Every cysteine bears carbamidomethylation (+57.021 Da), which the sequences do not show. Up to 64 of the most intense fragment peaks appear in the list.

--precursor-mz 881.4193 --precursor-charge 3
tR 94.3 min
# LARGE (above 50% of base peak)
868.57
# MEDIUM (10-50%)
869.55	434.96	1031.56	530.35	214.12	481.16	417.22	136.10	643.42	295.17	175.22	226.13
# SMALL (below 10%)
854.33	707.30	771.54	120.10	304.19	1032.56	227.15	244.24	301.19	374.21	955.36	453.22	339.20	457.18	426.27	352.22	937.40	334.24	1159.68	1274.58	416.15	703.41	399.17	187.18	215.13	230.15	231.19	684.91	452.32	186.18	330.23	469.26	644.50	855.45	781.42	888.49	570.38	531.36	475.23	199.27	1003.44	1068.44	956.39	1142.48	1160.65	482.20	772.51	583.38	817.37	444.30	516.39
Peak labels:
120.10  imm. F
136.10  imm. Y
175.22  y1
295.17  b2
304.19  y2
334.24  b3-H2O
352.22  b3
399.17  y3-H2O
417.22  y3
434.96  y7++
453.22  a4
481.16  b4
482.20  b4 13C
516.39  y8++
530.35  y4
531.36  y4 13C
643.42  y5
644.50  y5 13C
684.91  b12++
707.30  b6
771.54  y6
772.51  y6 13C
854.33  b7
855.45  b7 13C
868.57  y7
869.55  y7 13C
937.40  b8-H2O
955.36  b8
956.39  b8 13C
1031.56  y8
1032.56  y8 13C
1068.44  b9
1159.68  y9
1160.65  y9 13C
1274.58  y10
Candidates, best first:
  FM[+15.9949]GEPEFTIDNADQYPQILLER | 99%
Mods: oxidation on M2; Chemical formula: C118H176N28O39S; Calculated monoisotopic mass: 2641.2370 Da; Share of listed intensity explained: 72%; Backbone bonds with an ion: 17 of 21; Observed mass: 2641.236 Da

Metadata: The sample: organism: Salmonella enterica serovar Typhimurium; material: cells; medium: M9CA medium with glucose. Digested with trypsin. Spectrometer: Orbitrap Fusion Lumos. Fragment tolerance: 0.5 m/z.